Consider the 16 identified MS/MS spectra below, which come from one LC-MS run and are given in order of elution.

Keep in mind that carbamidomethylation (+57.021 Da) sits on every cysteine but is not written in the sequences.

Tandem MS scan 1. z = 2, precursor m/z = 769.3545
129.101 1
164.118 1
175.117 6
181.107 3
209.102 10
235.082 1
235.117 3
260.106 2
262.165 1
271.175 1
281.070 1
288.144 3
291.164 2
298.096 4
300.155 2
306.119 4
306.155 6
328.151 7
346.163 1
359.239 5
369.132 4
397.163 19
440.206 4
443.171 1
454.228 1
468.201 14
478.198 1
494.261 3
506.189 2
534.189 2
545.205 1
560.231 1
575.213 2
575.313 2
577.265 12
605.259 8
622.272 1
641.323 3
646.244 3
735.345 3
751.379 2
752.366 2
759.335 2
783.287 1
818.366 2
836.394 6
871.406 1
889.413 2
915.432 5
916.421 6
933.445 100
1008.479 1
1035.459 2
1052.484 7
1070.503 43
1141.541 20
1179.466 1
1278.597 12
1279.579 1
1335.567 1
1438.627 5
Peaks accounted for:
mz,ion
175.117,y1 +R
359.239,y3 +AL
575.313,y5 +SE
735.345,y6 +C
836.394,y7 +T
933.445,y8 +P
1070.503,y9 +H
1141.541,y10 +A
1278.597,y11 +H
1438.627,y12 +C
260.106,b2 +VC
397.163,b3 +H
468.201,b4 +A
605.259,b5 +H
1179.466,b10
271.175,y2-NH3
915.432,y8-H2O
916.421,y8-NH3
1052.484,y9-H2O
440.206,a4
577.265,a5
181.107,internal-HA-CO
209.102,internal-HA
235.117,internal-HP
298.096,internal-CH
306.155,internal-AHP
346.163,internal-HAH
369.132,internal-CHA
506.189,internal-CHAH
575.213,internal-PTCSE
646.244,internal-PTCSEA
Best candidate: VCHAHPTCSEALR
Confidence: 0.99

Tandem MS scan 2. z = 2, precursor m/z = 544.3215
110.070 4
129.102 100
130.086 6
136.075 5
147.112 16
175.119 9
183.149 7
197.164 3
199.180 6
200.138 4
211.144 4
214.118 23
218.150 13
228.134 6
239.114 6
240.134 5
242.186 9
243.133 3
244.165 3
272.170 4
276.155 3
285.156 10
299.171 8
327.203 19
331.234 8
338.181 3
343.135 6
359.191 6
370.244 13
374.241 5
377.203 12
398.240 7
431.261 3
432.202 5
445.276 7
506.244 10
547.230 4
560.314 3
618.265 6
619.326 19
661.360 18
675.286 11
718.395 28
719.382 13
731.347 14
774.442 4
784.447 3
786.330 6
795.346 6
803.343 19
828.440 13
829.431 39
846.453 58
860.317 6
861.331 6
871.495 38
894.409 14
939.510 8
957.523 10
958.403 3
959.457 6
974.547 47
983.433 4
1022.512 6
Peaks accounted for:
mz,ion
147.112,y1 +K
276.155,y2 +E
377.203,y3 +T
506.244,y4 +E
619.326,y5 +L
718.395,y6 +V
846.453,y7 +Q
974.547,y8 +K
242.186,b2 +IK
370.244,b3 +Q
129.102,y1-H2O
130.086,y1-NH3
359.191,y3-H2O
828.440,y7-H2O
829.431,y7-NH3
957.523,y8-NH3
Best candidate: IKQVLETEK
Confidence: 0.99

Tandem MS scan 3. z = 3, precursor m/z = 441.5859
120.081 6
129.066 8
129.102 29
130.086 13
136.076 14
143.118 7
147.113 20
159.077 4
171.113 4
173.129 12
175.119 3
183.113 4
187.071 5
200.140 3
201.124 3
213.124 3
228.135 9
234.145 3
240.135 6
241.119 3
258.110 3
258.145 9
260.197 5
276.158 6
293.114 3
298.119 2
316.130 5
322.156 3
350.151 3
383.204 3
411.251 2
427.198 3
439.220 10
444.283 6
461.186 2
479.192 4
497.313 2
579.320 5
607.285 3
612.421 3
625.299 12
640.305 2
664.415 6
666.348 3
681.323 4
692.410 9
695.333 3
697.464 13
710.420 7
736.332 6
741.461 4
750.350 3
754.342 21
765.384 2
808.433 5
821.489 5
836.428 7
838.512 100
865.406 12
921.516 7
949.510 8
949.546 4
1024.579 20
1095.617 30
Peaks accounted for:
mz,ion
147.113,y1 +K
260.197,y2 +L
612.421,y5 +RPV
741.461,y6 +E
838.512,y7 +P
1024.579,y9 +GE
1095.617,y10 +A
129.066,b2 +GA
228.135,b3 +V
129.102,y1-H2O
130.086,y1-NH3
821.489,y7-NH3
411.251,y7-NH3^2
949.546,y8-H2O
200.140,a3
143.118,internal-AV-CO
159.077,internal-GE-CO
171.113,internal-AV
187.071,internal-GE
258.110,internal-AGE
383.204,internal-PER
692.410,internal-PERPVL
Best candidate: GAVAGEPERPVLK
Confidence: 0.99

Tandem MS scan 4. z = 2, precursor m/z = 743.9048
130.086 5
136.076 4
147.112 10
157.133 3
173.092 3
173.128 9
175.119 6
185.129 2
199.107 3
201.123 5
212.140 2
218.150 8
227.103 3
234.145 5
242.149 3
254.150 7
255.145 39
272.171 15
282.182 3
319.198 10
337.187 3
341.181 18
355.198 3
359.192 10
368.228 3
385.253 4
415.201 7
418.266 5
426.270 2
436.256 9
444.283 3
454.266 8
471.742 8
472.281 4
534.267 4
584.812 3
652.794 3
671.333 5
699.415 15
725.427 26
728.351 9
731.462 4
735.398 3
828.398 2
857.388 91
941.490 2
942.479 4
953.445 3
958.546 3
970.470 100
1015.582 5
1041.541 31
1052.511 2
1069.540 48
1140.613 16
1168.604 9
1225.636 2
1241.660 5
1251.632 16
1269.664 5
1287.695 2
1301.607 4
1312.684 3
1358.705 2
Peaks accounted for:
mz,ion
147.112,y1 +K
218.150,y2 +A
319.198,y3 +T
418.266,y4 +V
534.267,b4
671.333,b5 +H
728.351,b6 +G
857.388,b7 +E
970.470,b8 +L
1069.540,b9 +V
1168.604,b10 +V
584.812,b10^2
1269.664,b11 +T
130.086,y1-NH3
201.123,y2-NH3
953.445,b8-NH3
1052.511,b9-NH3
1251.632,b11-H2O
942.479,a8
1041.541,a9
1140.613,a10
1241.660,a11
735.398,precursor-NH3^2
173.092,internal-TA
Best candidate: TRFEHGELVVTAK
Confidence: 0.95

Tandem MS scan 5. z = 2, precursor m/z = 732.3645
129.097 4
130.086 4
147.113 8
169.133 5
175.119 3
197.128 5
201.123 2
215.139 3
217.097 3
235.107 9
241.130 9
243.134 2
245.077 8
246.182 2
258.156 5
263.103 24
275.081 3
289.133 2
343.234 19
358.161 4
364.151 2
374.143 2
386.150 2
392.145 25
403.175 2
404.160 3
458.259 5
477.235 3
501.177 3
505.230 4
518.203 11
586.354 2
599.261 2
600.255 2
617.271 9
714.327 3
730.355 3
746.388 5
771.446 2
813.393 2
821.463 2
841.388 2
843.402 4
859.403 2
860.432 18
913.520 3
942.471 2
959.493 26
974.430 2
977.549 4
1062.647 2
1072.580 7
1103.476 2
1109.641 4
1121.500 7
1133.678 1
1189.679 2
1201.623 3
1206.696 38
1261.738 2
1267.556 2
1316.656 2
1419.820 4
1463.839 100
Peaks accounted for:
mz,ion
147.113,y1 +K
246.182,y2 +V
343.234,y3 +P
458.259,y4 +D
586.354,y5 +K
746.388,y6 +C
860.432,y7 +N
959.493,y8 +V
1072.580,y9 +I
1201.623,y10 +E
1316.656,y11 +D
263.103,b2 +FD
392.145,b3 +E
505.230,b4 +I
1121.500,b9
130.086,y1-NH3
843.402,y7-NH3
942.471,y8-NH3
1103.476,b9-H2O
235.107,a2
364.151,a3
477.235,a4
358.161,internal-DEI
403.175,internal-NCK
404.160,internal-CKD
518.203,internal-NCKD
Best candidate: FDEIVNCKDPVK
Confidence: 0.99
Looks chimeric with: TRPPVAAGAVGLAQR [z=2] - y1 175.119, b2 258.156, y8 771.446, b9 821.463, y10 913.520, b11 977.549, y12 1109.641, y13 1206.696

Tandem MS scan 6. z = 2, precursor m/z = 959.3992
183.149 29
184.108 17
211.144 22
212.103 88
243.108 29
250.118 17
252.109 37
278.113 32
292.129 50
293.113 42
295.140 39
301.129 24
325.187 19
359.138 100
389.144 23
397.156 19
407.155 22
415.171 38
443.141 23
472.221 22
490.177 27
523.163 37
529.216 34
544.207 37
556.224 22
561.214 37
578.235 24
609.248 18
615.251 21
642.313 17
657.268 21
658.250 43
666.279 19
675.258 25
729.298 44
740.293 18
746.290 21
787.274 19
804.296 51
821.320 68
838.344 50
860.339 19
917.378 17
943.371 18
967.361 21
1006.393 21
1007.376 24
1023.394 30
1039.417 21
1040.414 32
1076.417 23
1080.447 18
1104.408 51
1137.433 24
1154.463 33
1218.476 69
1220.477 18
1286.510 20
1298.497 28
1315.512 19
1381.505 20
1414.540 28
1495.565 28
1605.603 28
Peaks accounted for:
mz,ion
838.344,y6
1315.512,y10
211.144,b2 +IP
325.187,b3 +N
472.221,b4 +M(ox)
917.378,b8
1080.447,b9 +Y
609.248,b10^2 +H
666.279,b11^2 +N
292.129,y2-H2O
293.113,y2-NH3
407.155,y3-NH3
821.320,y6-NH3
1298.497,y10-NH3
657.268,b6-NH3
860.339,b14-NH3^2
183.149,a2
359.138,internal-PNM(ox)
415.171,internal-YHN
490.177,internal-PNM(ox)M
529.216,internal-HNYN
561.214,internal-PNM(ox)MA
578.235,internal-YHNY
675.258,internal-PNM(ox)MAN
Best candidate: IPNM(ox)MANEYHNYNQY
Confidence: 0.85
Alternatives: IPNMM(ox)ANEYHNYNQY - 0.10

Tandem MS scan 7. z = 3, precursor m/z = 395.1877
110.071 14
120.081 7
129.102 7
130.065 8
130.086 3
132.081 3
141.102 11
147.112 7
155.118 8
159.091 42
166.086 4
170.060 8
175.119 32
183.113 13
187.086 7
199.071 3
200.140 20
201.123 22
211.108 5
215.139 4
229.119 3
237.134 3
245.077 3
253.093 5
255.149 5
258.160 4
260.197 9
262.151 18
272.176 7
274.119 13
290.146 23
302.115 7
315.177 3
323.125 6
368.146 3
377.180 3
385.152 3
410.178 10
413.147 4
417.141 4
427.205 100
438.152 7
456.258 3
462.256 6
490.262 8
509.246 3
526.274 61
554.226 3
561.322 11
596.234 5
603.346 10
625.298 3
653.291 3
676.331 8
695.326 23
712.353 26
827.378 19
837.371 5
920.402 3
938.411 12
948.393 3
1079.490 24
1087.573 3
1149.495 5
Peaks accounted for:
mz,ion
175.119,y1 +R
290.146,y2 +D
427.205,y3 +H
526.274,y4 +V
712.353,y5 +W
827.378,y6 +D
410.178,y3-NH3
509.246,y4-NH3
695.326,y5-NH3
938.411,y7-H2O
211.108,b2-NH3
200.140,a2
237.134,internal-VH
245.077,internal-ED
253.093,internal-HD
274.119,internal-DW-CO
302.115,internal-DW
110.071,Imm-H
159.091,Imm-W
Best candidate: NLEDWVHDR
Confidence: 0.99

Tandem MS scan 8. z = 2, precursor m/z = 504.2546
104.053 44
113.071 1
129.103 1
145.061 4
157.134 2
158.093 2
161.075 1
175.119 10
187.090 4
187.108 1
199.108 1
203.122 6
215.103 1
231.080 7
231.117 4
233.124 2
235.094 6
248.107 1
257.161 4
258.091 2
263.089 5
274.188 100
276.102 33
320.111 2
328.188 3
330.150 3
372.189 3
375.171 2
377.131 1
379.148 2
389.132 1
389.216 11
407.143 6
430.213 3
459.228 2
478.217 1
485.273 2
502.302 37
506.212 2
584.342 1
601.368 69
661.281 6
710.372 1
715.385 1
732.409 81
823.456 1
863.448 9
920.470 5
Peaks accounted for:
mz,ion
175.119,y1 +R
274.188,y2 +V
389.216,y3 +D
502.302,y4 +I
601.368,y5 +V
732.409,y6 +M
863.448,y7 +M
920.470,y8 +G
145.061,b2 +SG
276.102,b3 +M
407.143,b4 +M
506.212,b5 +V
158.093,y1-NH3
257.161,y2-NH3
372.189,y3-NH3
485.273,y4-NH3
584.342,y5-NH3
715.385,y6-NH3
258.091,b3-H2O
389.132,b4-H2O
248.107,a3
379.148,a4
478.217,a5
187.108,internal-DV-CO
203.122,internal-MV-CO
215.103,internal-DV
231.117,internal-MV
235.094,internal-MM-CO
263.089,internal-MM
320.111,internal-GMM
328.188,internal-VID
459.228,internal-MVID
104.053,Imm-M
Best candidate: SGMMVIDVR
Confidence: 0.99

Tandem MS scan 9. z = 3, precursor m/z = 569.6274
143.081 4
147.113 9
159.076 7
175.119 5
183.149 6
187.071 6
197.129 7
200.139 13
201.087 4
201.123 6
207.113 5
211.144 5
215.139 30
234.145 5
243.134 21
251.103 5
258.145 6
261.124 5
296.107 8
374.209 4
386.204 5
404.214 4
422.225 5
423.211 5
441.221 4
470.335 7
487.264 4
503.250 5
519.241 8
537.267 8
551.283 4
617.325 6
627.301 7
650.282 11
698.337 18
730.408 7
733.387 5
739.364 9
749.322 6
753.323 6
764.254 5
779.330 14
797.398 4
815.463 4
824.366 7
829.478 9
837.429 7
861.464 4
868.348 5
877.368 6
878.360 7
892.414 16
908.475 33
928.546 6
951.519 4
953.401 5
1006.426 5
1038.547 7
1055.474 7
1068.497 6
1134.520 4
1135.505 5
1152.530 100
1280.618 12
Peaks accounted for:
mz,ion
147.113,y1 +K
404.214,y3 +EQ
519.241,y4 +D
650.282,y5 +M
779.330,y6 +E
892.414,y7 +L
1055.474,y8 +Y
1152.530,y9 +P
1280.618,y10 +K
797.398,y13^2 +ELA
243.134,b2 +LE
815.463,b7
928.546,b8 +L
258.145,y2-NH3
386.204,y3-H2O
1134.520,y9-H2O
1135.505,y9-NH3
215.139,a2
200.139,internal-AK
261.124,internal-PY
374.209,internal-PYL
503.250,internal-PYLE
749.322,internal-PYLEMD
Best candidate: LELAKPYLEMDEQK
Confidence: 0.99

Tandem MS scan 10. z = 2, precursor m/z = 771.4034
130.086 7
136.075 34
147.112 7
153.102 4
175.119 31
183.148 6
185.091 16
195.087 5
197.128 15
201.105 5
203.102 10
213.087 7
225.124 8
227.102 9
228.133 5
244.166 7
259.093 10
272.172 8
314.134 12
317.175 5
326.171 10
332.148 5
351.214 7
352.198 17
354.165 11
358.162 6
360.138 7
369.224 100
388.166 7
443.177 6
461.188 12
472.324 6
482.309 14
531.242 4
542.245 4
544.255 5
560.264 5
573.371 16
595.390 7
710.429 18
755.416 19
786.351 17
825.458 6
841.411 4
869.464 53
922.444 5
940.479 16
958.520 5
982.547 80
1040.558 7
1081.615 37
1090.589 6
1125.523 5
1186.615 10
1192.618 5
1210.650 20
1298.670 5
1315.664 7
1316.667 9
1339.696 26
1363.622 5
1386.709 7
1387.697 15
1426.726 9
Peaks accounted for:
mz,ion
175.119,y1 +R
272.172,y2 +P
369.224,y3 +P
482.309,y4 +L
595.390,y5 +I
755.416,y6 +C
869.464,y7 +N
982.547,y8 +L
1081.615,y9 +V
1210.650,y10 +E
1339.696,y11 +E
203.102,b2 +TT
332.148,b3 +E
461.188,b4 +E
560.264,b5 +V
351.214,y3-H2O
352.198,y3-NH3
185.091,b2-H2O
314.134,b3-H2O
443.177,b4-H2O
542.245,b5-H2O
228.133,internal-LN
259.093,internal-EE
358.162,internal-EEV
360.138,internal-TEE
388.166,internal-LNC
Best candidate: TTEEVLNCILPPR
Confidence: 0.99

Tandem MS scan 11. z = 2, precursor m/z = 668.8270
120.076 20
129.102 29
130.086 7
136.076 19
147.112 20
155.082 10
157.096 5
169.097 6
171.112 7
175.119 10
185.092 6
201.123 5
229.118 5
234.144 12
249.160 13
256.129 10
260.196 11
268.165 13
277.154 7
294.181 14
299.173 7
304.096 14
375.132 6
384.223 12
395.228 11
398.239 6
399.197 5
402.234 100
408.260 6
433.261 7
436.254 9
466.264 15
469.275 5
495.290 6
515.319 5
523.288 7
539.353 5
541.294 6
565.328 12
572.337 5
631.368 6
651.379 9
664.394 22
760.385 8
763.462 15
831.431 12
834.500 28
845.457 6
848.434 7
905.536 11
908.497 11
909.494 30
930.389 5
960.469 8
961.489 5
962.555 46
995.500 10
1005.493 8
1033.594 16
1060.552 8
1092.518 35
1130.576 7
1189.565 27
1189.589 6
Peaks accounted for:
mz,ion
147.112,y1 +K
260.196,y2 +L
631.368,y5 +EEL
845.457,y7 +DV
1005.493,y8 +C
1092.518,y9 +S
1189.589,y10 +P
129.102,y1-H2O
130.086,y1-NH3
Best candidate: FPSCDVEELLK
Confidence: 0.90
Looks chimeric with: GDMAGAAVVVATFK [z=2] - y2 294.181, b3 304.096, b4 375.132, y3 395.228, y4 466.264

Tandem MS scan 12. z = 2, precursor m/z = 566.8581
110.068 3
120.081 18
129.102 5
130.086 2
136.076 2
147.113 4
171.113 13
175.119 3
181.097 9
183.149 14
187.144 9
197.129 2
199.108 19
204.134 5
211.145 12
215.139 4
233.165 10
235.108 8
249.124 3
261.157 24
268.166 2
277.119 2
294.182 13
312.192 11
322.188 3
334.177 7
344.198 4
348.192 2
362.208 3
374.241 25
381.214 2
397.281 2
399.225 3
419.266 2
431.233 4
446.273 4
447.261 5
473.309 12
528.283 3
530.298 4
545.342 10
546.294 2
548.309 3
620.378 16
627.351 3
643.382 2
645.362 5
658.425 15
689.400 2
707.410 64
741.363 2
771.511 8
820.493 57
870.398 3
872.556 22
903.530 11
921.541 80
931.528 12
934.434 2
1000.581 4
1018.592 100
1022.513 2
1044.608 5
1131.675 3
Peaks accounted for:
mz,ion
175.119,y1 +R
446.273,y4 +TAV
545.342,y5 +V
658.425,y6 +I
771.511,y7 +L
872.556,y8 +T
261.157,b2 +FL
362.208,b3 +T
344.198,b3-H2O
233.165,a2
120.081,Imm-F
Best candidate: FLTLIVTAVR
Confidence: 0.99
Looks chimeric with: LPTISFVLGGK [z=2] - y1 147.113, y2 204.134, b2 211.145, b3 312.192, y4 374.241, y5 473.309, y6 620.378, y7 707.410, y8 820.493, y9 921.541, y10 1018.592

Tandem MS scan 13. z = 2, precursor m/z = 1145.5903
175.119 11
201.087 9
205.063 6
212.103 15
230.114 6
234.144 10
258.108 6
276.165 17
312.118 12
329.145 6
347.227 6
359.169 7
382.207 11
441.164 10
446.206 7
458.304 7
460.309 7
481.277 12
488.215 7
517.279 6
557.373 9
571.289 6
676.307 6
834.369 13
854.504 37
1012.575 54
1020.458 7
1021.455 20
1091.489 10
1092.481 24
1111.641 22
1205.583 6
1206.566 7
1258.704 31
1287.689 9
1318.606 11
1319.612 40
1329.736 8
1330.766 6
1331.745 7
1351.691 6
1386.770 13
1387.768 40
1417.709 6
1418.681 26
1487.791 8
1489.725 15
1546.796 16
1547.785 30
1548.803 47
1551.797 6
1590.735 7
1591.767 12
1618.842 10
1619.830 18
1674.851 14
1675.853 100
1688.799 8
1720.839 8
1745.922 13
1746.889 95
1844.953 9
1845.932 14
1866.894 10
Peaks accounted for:
mz,ion
175.119,y1 +R
458.304,y4 +ALV
557.373,y5 +V
854.504,y8 +PAE
1012.575,y10 +GT
1111.641,y11 +V
1258.704,y12 +F
1329.736,y13 +A
1386.770,y14 +G
1546.796,y15 +C
1674.851,y17 +GA
1745.922,y18 +A
1844.953,y19 +V
446.206,b5
382.207,b5-CH4SO
481.277,b6-CH4SO
Best candidate: AGLGM(ox)VAGACGAFVGTPAEVALVR
Confidence: 0.99

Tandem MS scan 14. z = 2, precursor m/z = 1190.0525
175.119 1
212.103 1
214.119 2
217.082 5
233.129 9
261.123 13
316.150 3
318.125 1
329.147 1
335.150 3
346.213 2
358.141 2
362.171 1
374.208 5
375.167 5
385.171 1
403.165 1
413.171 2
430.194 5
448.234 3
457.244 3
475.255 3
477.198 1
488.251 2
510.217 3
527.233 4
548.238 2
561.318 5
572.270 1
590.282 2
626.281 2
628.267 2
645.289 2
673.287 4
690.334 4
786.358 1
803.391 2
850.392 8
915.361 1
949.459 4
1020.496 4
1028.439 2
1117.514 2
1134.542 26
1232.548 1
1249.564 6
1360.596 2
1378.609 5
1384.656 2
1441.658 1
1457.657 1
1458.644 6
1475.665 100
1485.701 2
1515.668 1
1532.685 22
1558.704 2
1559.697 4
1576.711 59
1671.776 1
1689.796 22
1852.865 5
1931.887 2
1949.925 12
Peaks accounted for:
mz,ion
175.119,y1 +R
335.150,y2 +C
448.234,y3 +I
561.318,y4 +L
850.392,y6 +CE
949.459,y7 +V
1020.496,y8 +A
1134.542,y9 +N
1249.564,y10 +D
1378.609,y11 +E
1475.665,y12 +P
1576.711,y13 +T
1689.796,y14 +I
1852.865,y15 +Y
1949.925,y16 +P
217.082,b2 +TD
316.150,b3 +V
430.194,b4 +N
803.391,b7 +PYI
1931.887,b17
318.125,y2-NH3
1117.514,y9-NH3
1232.548,y10-NH3
1360.596,y11-H2O
1457.657,y12-H2O
1458.644,y12-NH3
1558.704,y13-H2O
1559.697,y13-NH3
1671.776,y14-H2O
413.171,b4-NH3
510.217,b5-NH3
673.287,b6-NH3
212.103,internal-NP
214.119,internal-VN
233.129,internal-PY-CO
261.123,internal-PY
329.147,internal-DVN
374.208,internal-PYI
375.167,internal-NPY
403.165,internal-CEL
475.255,internal-PYIT
488.251,internal-NPYI
626.281,internal-PEDNAV
Best candidate: TDVNPYITPEDNAVCELICR
Confidence: 0.99

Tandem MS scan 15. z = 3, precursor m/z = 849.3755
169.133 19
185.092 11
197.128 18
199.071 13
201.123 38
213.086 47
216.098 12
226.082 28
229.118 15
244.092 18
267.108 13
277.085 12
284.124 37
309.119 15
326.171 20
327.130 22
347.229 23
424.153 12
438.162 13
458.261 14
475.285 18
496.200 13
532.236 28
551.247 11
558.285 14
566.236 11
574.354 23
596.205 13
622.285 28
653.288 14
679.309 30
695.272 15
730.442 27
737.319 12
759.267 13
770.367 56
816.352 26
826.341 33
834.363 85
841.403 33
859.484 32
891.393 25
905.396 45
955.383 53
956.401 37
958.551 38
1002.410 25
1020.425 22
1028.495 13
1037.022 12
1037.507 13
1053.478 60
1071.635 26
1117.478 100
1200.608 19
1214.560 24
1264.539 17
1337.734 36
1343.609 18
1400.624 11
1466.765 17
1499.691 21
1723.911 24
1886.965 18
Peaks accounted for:
mz,ion
551.247,y4
622.285,y5 +A
834.363,y7 +PD
905.396,y8 +A
1020.425,y9 +D
1117.478,y10 +P
1264.539,y11 +F
229.118,b2 +DL
326.171,b3 +P
558.285,y5-CH4SO
770.367,y7-CH4SO
816.352,y7-H2O
841.403,y8-CH4SO
1002.410,y9-H2O
1053.478,y10-CH4SO
201.123,a2
284.124,internal-PDA
424.153,internal-FM(ox)E
496.200,internal-PDAPD
532.236,internal-PVYGD
679.309,internal-PVYGDF
Best candidate: DLPVYGDFM(ox)EVFPDAPDAM(ox)EQK
Confidence: 0.90
Looks chimeric with: ENTEGEYSGIEHEIVEGVVQSIK [z=3] - b2 244.092, y3 347.229, y4 475.285, y5 574.354, y7 730.442, y8 859.484, y9 958.551, y10 1071.635, y12 1337.734, y16 1723.911

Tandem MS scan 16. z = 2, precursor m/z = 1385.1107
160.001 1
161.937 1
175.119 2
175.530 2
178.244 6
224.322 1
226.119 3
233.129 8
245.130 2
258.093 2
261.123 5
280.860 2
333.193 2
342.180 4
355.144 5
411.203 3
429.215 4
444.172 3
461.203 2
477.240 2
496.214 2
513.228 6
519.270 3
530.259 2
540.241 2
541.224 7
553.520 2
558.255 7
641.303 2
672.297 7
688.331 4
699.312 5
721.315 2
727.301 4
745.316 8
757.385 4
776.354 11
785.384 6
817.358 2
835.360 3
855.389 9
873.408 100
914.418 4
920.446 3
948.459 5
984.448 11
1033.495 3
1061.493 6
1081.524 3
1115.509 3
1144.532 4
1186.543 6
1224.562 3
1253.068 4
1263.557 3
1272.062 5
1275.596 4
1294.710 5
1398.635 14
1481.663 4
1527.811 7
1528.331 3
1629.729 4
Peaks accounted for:
mz,ion
333.193,y2 +WK
519.270,y3 +W
776.354,y5 +PC
873.408,y6 +P
1115.509,y8 +NQ
1186.543,y9 +A
1398.635,y11 +PD
261.123,b2 +YP
721.315,b6
835.360,b7 +N
948.459,b8 +I
1224.562,b10 +EF
984.448,y7-NH3
1481.663,y12-CH4SO
817.358,b7-H2O
233.129,a2
920.446,a8
226.119,internal-QP
245.130,internal-PF
342.180,internal-PPF
355.144,internal-PPC
429.215,internal-PPFS
444.172,internal-PCW
461.203,internal-PFSE
541.224,internal-PPCW
558.255,internal-PPFSE
672.297,internal-PPFSEN
688.331,internal-PFSENI
727.301,internal-PPCWW
Best candidate: YPPFSENIEFM(ox)PDANQPPCWWK
Confidence: 0.99

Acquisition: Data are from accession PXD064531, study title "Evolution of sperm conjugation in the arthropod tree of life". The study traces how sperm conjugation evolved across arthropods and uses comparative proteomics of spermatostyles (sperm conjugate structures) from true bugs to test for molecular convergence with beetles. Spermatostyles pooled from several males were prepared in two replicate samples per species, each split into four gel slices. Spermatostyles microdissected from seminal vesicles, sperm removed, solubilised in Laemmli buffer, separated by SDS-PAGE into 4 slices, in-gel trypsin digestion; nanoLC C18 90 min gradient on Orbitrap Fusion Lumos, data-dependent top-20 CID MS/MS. Experimental condition: organism: Cuerna striata; material: spermatostyles (pooled from several males); extract: SDS-PAGE gel slice, in-gel tryptic digest; fraction: gel slice 4. Proteins were digested with trypsin. Spectra from Orbitrap Fusion Lumos.